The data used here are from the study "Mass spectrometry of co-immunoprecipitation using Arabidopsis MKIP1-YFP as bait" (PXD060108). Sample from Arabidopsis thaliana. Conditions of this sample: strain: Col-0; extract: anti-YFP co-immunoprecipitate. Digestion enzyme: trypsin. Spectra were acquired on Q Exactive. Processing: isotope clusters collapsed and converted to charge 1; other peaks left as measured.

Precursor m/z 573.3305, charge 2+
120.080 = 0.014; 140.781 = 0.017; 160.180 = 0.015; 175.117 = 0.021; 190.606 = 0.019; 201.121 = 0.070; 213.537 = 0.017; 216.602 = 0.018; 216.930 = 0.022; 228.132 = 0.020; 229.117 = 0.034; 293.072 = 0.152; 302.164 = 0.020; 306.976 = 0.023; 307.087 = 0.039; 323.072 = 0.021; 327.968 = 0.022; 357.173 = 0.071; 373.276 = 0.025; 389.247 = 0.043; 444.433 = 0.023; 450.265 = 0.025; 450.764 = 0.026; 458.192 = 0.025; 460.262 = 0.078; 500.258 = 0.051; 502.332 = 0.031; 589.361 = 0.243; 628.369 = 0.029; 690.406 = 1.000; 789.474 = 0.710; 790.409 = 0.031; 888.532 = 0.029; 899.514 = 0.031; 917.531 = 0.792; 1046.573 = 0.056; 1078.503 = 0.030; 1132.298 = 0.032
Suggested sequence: VEQVTSLLTR (confidence 99%)
Formula: C49H88N14O17
Calculated monoisotopic mass: 1144.6452 Da
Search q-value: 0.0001
Neutral mass: 1144.646 Da
Order not shown by the fragments: L8-T9
Fragment matches: 690.406 is y6; 917.531 is y8; 789.474 is y7; 589.361 is y5; 357.173 is b3; 201.121 is a2; 1046.573 is y9; 389.247 is y3; 229.117 is b2; 502.332 is y4; 899.514 is y8-H2O; 450.764 is y8-H2O++ isotope; 450.265 is y8-H2O++; 175.117 is y1; 228.132 is int QV